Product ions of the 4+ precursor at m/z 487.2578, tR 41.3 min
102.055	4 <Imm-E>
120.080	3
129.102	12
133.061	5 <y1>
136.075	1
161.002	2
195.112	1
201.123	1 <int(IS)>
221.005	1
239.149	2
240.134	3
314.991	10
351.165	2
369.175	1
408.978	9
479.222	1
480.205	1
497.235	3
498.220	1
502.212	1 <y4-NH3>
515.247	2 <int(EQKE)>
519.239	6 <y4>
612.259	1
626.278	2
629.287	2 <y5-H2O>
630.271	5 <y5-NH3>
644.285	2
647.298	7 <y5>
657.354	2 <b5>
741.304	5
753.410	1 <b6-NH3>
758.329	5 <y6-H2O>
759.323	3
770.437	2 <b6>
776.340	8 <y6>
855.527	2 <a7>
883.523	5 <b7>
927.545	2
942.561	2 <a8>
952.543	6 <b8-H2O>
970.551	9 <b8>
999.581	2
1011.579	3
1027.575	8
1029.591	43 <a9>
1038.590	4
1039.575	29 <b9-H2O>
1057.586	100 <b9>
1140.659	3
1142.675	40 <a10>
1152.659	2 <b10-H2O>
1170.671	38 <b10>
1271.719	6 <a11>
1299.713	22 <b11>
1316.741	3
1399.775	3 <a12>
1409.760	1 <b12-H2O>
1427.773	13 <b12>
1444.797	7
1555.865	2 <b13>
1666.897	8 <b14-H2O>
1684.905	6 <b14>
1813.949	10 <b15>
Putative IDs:
- RASWRIISSIEQKEEN - secure
Mods: none | Matched intensity: 81% | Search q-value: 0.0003 | From protein: 14-3-3 protein epsilon (YWHAE, P62261) | Protein positions: 57-72 | Protein's organism: Bos taurus | Observed mass: 1945.002 Da | Order not fixed by the main ion series: R1-R5

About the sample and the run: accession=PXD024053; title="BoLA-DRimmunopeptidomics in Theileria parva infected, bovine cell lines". This one is from Bos taurus. The experiment did not involve protease digestion of the sample.